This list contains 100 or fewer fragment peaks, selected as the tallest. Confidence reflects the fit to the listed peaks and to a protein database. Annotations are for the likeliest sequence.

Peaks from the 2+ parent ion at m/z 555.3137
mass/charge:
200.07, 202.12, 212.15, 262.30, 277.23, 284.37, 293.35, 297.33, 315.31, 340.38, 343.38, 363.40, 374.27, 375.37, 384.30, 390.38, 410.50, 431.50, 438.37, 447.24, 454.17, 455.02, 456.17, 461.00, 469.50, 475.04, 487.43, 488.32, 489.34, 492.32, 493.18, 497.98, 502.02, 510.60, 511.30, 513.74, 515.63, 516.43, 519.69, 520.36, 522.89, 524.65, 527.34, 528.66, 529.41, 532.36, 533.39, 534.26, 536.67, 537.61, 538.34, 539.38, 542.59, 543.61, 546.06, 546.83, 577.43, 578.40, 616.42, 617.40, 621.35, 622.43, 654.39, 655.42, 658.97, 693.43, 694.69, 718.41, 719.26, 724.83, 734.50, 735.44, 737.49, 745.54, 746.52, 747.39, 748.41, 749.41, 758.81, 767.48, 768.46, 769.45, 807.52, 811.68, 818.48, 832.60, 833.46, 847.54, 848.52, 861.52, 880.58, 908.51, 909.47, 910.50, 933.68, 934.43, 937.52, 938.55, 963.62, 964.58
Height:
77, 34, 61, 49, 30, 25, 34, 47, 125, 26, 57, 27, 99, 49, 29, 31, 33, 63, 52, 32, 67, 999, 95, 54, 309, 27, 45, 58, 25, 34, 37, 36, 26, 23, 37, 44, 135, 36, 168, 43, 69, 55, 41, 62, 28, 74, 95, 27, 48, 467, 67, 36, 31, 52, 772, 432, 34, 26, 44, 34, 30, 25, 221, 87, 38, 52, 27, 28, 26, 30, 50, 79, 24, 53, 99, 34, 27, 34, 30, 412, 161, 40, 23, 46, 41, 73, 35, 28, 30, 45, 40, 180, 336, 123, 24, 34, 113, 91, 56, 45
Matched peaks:
262.30 → y2 +DK
390.38 → y3 +K
654.39 → y5 +TY
767.48 → y6 +L
880.58 → y7 +I
937.52 → y8 +G
469.50 → y8^2+
519.69 → y9^2+ +T
848.52 → b8
963.62 → b9 +D
749.41 → y6-H2O
212.15 → b3-H2O
438.37 → b5-H2O
202.12 → a3
315.31 → a4
546.06 → parent-H2O^2+
655.42 → y5 isotope
768.46 → y6 isotope
Possible identities:
- ATGILTYKDK, near certain
Modifications: none
Elemental formula: C50H84N12O16
Calculated mass: 1108.6128 Da
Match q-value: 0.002
Precursor neutral mass: 1108.613 Da
Residues whose order the peaks leave open: T6-Y7

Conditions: The study's record names Bathymodiolus thermophilus and Bathymodiolus azoricus. Recorded for this sample: material: gill tissue. The peptides come from proteins digested with trypsin. MS2 resolution: low (0.5 m/z tolerance).